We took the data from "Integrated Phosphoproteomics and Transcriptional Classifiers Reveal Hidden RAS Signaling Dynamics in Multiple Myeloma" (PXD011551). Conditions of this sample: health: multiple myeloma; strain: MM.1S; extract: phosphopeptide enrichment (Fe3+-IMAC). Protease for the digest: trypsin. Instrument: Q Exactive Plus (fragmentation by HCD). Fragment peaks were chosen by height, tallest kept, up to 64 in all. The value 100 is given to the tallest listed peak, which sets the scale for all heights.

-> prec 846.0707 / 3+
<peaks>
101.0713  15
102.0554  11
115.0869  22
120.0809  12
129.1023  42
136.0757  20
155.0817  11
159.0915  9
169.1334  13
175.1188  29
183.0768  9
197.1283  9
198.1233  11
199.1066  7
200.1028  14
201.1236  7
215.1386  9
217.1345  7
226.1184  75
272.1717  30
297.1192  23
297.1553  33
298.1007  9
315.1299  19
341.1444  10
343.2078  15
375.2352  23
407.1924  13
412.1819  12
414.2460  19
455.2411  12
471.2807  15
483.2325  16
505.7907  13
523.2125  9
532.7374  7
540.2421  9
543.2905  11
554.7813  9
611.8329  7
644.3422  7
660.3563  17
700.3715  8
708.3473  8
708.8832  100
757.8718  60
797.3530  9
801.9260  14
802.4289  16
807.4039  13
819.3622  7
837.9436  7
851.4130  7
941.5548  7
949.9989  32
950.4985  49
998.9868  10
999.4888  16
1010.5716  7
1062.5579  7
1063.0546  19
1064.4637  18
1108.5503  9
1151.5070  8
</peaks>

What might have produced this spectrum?
1. QADPQPQAWPPPDS(ph)PVRVDTVR [99%]

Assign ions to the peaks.
101.07 (a1) | 159.09 (imm. W) | 169.13 (int PV-CO) | 175.12 (y1) | 183.08 (b2-NH3) | 197.13 (int PV) | 198.12 (int PQ-CO) | 200.10 (b2) | 201.12 (int TV) | 226.12 (int PQ) | 297.12 (b3-H2O) | 297.16 (int PQA) | 298.10 (b3-NH3) | 315.13 (b3) | 341.14 (int DPQ) | 375.24 (y3) | 407.19 (int PPPD) | 412.18 (b4) | 471.28 (y8^2) | 483.23 (int PQAW) | 505.79 (y9-H3PO4^2) | 523.21 (b5-NH3) | 540.24 (b5) | 554.78 (y9^2) | 611.83 (y11-H3PO4^2) | 660.36 (y12-H3PO4^2) | 708.35 (int PQPQAW) | 708.88 (y13-H3PO4^2) | 757.87 (y13^2) | 801.93 (y14-H3PO4^2) | 802.43 (y14-H3PO4^2 13C) | 819.36 (b8-NH3) | 941.55 (y8) | 950.00 (y17-H3PO4^2) | 950.50 (y17-H3PO4^2 13C) | 998.99 (y17^2) | 999.49 (y17^2 13C) | 1010.57 (y9-H3PO4) | 1062.56 (y19-H3PO4^2) | 1108.55 (y9)

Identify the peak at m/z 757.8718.
The peak at m/z 757.8718 is the ion y13^2, which here means the last 13 residues (PPPDSPVRVDTVR), charge 2+.

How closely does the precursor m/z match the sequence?
Theory gives m/z 846.0709; the error is then -0.2 ppm.